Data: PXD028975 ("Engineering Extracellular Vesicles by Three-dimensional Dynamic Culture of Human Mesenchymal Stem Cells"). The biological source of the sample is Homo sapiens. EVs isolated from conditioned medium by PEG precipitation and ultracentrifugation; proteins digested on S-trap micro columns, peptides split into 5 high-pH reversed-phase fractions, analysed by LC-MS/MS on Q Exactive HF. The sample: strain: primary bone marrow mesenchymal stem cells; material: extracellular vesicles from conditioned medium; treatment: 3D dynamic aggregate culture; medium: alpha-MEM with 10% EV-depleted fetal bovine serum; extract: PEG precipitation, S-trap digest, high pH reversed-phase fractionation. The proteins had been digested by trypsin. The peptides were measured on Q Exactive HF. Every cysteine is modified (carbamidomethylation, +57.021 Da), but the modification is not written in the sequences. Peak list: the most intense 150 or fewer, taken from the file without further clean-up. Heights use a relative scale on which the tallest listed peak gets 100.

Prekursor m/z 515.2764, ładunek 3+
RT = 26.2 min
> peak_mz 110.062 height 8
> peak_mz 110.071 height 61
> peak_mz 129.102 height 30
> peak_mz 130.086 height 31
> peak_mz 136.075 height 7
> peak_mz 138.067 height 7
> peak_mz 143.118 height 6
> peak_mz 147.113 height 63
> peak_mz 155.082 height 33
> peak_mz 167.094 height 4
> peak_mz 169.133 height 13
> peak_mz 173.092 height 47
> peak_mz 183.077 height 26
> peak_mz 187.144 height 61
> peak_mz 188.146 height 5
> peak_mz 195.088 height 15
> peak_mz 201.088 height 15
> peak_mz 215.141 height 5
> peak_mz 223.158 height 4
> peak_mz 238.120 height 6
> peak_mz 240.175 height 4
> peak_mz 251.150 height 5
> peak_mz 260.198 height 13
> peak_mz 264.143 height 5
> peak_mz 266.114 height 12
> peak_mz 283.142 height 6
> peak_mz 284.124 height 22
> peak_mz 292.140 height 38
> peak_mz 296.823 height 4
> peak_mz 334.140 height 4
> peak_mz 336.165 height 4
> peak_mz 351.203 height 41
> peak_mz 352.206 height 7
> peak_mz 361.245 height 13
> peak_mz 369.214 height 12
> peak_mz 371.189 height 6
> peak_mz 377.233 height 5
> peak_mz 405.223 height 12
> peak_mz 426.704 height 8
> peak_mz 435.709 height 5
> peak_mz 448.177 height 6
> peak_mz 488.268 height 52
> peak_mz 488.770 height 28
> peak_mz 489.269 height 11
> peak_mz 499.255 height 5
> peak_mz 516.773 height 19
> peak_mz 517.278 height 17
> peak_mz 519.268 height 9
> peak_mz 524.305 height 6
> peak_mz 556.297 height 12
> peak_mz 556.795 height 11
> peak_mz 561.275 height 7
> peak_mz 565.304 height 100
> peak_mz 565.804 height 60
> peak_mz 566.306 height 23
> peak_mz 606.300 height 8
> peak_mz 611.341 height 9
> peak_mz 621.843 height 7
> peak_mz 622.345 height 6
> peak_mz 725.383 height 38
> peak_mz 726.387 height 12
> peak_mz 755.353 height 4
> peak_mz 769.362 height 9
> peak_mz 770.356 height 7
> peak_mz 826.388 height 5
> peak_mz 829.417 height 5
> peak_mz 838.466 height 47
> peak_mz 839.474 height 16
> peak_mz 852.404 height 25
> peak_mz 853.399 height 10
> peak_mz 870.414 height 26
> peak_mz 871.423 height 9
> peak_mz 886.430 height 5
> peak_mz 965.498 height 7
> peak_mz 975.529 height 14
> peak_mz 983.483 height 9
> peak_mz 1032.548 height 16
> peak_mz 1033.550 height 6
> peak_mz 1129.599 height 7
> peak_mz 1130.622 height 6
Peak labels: y1 +K (147.113), y2 +I (260.198), y3 +T (361.245), y4 +Y (524.305), y5 +S (611.341), y6 +N (725.383), y7 +L (838.466), y8 +H (975.529), y8^2 (488.268), y9 +G (1032.548), y10 +P (1129.599), y10^2 (565.304), y11^2 +I (621.843), b2 +EA (201.088), y1-H2O (129.102), y1-NH3 (130.086), y10-H2O^2 (556.297), b2-H2O (183.077), b3-H2O (284.124), a2 (173.092), internal PG (155.082), internal GH-CO (167.094), internal TI-CO (187.144), internal GH (195.088), internal TI (215.141), internal HL (251.150), internal PGH (292.140), internal TIPG (369.214), internal IPGH (405.223), internal PGHLN (519.268), internal PGHLNS (606.300), H immonium (110.071), Y immonium (136.075), internal TI-CO isotope (188.146), y8^2 isotope (488.770), y8^2 2nd isotope (489.269), y10-H2O^2 isotope (556.795), y10^2 isotope (565.804), y10^2 2nd isotope (566.306), y11^2 isotope (622.345), y6 isotope (726.387), y7 isotope (839.474), y9 isotope (1033.550)
Best candidate: EATIPGHLNSYTIK [very strong, 99%]
Molecular formula: C69H110N18O22 | Monoisotopic mass: 1542.8042 Da | Error: +2.0 ppm | Share of listed intensity explained: 75% | Cleavages seen: 12 of 13 | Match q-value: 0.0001 | Protein match: Fibronectin (FN1, P02751) | Location: 656-669 | Organism: Homo sapiens | Order not fixed by the main ion series: E1-A2